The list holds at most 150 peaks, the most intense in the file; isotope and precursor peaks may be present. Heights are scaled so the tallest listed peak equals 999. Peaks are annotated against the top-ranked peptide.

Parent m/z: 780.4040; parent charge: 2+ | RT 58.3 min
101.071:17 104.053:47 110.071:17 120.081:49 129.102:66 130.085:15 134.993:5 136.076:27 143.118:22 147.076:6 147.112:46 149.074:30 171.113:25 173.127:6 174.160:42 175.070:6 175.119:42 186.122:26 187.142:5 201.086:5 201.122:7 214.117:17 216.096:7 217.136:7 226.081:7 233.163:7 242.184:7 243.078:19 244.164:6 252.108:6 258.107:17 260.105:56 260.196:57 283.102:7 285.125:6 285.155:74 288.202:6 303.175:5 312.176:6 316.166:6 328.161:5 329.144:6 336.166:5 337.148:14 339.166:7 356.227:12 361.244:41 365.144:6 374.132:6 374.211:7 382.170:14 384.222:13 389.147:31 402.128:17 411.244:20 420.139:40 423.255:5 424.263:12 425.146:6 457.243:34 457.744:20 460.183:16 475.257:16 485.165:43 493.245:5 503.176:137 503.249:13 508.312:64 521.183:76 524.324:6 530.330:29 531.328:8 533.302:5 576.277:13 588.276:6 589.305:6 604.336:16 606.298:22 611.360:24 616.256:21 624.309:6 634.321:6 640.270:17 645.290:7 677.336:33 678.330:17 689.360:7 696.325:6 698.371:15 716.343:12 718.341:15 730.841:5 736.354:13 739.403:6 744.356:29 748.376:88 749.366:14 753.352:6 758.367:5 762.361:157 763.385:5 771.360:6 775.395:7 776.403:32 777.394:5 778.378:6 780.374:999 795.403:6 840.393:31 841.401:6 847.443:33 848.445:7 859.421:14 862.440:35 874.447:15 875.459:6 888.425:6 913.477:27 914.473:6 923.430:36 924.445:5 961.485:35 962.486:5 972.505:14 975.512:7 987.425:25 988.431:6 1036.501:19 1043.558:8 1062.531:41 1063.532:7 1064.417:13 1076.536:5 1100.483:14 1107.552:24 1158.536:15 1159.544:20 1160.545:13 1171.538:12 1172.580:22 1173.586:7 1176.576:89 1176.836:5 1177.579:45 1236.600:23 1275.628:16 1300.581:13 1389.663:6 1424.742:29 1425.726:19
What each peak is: 175.119 -> y1 +R, 303.175 -> y2 +Q, 374.211 -> y3 +A, 475.257 -> y4 +T, 606.298 -> y5 +M, 677.336 -> y6 +A, 748.376 -> y7 +A, 847.443 -> y8 +V, 961.485 -> y9 +N, 1062.531 -> y10 +T, 1176.576 -> y11 +N, 1275.628 -> y12 +V, 171.113 -> b2 +AV, 285.155 -> b3 +N, 384.222 -> b4 +V, 457.243 -> y4-H2O, 1159.544 -> y11-NH3, 696.325 -> b7-NH3, 795.403 -> b8-NH3, 143.118 -> a2, 356.227 -> a4, 328.161 -> internal-NVN, 101.071 -> imm. Q, 104.053 -> imm. M, 848.445 -> y8 13C, 962.486 -> y9 13C, 1063.532 -> y10 13C, 1160.545 -> y11-NH3 13C, 1177.579 -> y11 13C
ID: AVNVNTNVAAMTAQR
Confidence in the match: 0.99
Close rivals: none
Mods: none
Calculated mass: 1558.7886 Da
Precursor mass error: +3.1 ppm
Backbone bonds with an ion: 13 of 14
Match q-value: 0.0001
Species: Vibrio cholerae
Observed mass: 1558.793 Da
Residues the ladder does not order: A1-V2

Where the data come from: Sampled organism(s): Vibrio cholerae O1 biovar El Tor str. N16961. Sample details: material: cell lysate immunoprecipitate; genotype: wild type with empty vector control; treatment: anti-FLAG pull-down; medium: LB; time: mid-log phase. Proteins were cut into peptides with trypsin. How were the spectra acquired? On Q Exactive Plus, using HCD.